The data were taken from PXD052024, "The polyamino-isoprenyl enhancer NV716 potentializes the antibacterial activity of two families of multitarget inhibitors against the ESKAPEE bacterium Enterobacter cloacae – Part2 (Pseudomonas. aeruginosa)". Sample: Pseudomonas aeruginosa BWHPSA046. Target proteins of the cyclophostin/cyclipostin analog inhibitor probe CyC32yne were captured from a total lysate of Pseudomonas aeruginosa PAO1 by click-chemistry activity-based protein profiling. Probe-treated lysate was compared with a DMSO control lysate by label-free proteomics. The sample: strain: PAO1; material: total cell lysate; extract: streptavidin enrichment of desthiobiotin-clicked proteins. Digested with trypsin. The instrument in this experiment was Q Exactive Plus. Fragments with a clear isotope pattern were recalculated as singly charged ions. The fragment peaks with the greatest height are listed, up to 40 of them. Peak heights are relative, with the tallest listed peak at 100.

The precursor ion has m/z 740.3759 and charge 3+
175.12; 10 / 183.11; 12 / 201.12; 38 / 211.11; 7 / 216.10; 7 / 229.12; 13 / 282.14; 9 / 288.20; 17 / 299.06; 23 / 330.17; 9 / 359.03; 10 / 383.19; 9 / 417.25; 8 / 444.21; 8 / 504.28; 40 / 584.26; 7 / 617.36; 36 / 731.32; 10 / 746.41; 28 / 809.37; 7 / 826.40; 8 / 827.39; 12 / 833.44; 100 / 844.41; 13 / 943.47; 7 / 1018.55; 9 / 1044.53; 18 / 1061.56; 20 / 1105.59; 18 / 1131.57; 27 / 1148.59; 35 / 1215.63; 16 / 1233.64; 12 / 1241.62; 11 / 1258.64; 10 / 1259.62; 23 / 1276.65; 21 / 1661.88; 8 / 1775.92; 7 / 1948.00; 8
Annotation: 175.12 -> y1, 201.12 -> a2, 211.11 -> b2-H2O, 216.10 -> int TN, 229.12 -> b2, 282.14 -> b3-H2O, 288.20 -> y2, 330.17 -> int SEL, 383.19 -> b4-H2O, 417.25 -> y3, 444.21 -> int NSEL, 504.28 -> y4, 584.26 -> b6-H2O, 617.36 -> y5, 731.32 -> b7, 746.41 -> y6, 826.40 -> b8-H2O, 827.39 -> b8-NH3, 833.44 -> y7, 844.41 -> b8, 943.47 -> b9, 1044.53 -> y9-NH3, 1061.56 -> y9, 1131.57 -> y10-NH3, 1148.59 -> y10, 1258.64 -> y11-H2O, 1259.62 -> y11-NH3, 1276.65 -> y11
Leading candidate: EVATNSELVQSGK(+43.01)SEISELR - high
Mods: carbamylation on K13
Explained intensity: 79%
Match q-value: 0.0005